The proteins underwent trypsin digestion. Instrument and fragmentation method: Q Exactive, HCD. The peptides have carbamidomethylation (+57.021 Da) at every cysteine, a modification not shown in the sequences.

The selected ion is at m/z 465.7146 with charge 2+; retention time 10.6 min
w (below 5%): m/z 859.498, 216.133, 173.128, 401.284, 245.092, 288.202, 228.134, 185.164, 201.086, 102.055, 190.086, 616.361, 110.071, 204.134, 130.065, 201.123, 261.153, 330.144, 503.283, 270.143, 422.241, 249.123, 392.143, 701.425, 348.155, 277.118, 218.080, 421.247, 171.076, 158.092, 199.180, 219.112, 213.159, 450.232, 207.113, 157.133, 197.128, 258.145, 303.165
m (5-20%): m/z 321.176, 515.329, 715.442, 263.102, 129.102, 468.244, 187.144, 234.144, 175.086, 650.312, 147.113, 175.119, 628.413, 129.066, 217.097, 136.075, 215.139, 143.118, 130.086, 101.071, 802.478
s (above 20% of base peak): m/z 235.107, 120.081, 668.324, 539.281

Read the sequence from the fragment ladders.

Neutral precursor mass: 929.415 Da, from m/z 465.7146 at charge 2+.

y series from the C-terminal end, starting value H2O + H+ (19.018):
y1 147.113: +128.095 = K
y2 234.144: +87.031 = S
y3 321.176: +87.032 = S
y4 468.244: +147.068 = F
y5 539.281: +71.037 = A
y6 668.324: +129.043 = E
Intact peptide (MH+) less the final y ion: 262.10 = possibly D + F, or M + M (order not shown)

b fragments, read from the N-terminus, starting with one proton (1.007):
b2 263.102: +262.095 = possibly D + F, or M + M (order not shown)
b3 392.143: +129.041 = E

From these steps alone: [gap 262.095]EAFSSK.

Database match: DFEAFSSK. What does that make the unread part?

- DF: calculated 262.095, observed 262.095
The whole peptide comes to 929.413 Da, against 929.415 measured.

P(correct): 0.99
Fragment matches: 102.055: Imm-E, 120.081: Imm-F, 129.102: y1-H2O+, 130.086: y1-NH3+, 147.113: y1+, 201.086: int(EA), 216.133: y2-H2O+, 219.112: int(AF), 234.144: y2+, 235.107: a2+, 245.092: b2-H2O+, 249.123: int(FE-CO), 263.102: b2+, 270.143: y5++, 277.118: int(FE), 303.165: y3-H2O+, 321.176: y3+, 330.144: int(FEA-H2O), 348.155: int(FEA), 392.143: b3+, 450.232: y4-H2O+, 468.244: y4+, 539.281: y5+, 650.312: y6-H2O+, 668.324: y6+